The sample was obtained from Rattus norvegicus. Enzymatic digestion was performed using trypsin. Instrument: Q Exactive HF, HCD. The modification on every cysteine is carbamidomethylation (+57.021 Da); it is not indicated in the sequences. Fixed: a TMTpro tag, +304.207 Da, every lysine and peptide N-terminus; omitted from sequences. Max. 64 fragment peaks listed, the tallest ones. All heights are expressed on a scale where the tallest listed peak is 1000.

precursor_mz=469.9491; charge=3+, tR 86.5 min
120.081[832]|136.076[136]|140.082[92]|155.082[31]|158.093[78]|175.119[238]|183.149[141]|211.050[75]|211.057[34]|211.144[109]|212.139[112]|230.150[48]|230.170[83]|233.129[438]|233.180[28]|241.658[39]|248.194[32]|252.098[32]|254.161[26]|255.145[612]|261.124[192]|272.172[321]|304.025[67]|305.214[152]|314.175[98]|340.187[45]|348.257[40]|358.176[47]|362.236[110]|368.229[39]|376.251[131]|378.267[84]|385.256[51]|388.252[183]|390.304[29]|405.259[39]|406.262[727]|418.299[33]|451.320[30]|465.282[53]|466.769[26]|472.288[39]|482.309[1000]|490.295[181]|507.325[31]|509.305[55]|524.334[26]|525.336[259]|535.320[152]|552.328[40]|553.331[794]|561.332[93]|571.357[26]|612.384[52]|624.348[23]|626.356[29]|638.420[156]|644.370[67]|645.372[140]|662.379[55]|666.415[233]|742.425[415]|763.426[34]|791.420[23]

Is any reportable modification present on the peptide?
The answer is no.

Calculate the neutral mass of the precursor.
Result 1406.825 Da; calc: (m/z − 1.00728) × 3.

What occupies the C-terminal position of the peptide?
R = arginine.

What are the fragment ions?
120.081,imm. F
136.076,imm. Y
158.093,y1-NH3
175.119,y1
183.149,int IP-CO
211.144,int IP
233.129,int PY-CO
241.658,y4^2
254.161,y2-H2O
255.145,y2-NH3
261.124,int PY
272.172,y2
305.214,intact tag
358.176,int PYP
368.229,y3-NH3
378.267,a1
385.256,y3
406.262,b1
465.282,y4-NH3
482.309,y4
525.336,a2
535.320,b2-H2O
553.331,b2
638.420,a3
645.372,y5
666.415,b3
742.425,y6

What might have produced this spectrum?
TFIPYPLPR 99%

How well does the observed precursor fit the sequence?
Calc. m/z 469.9488, error +0.6 ppm.

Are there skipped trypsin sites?
There are none.

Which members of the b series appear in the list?
b1, b2 and b3.

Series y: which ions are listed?
y1, y2, y3, y4, y5 and y6.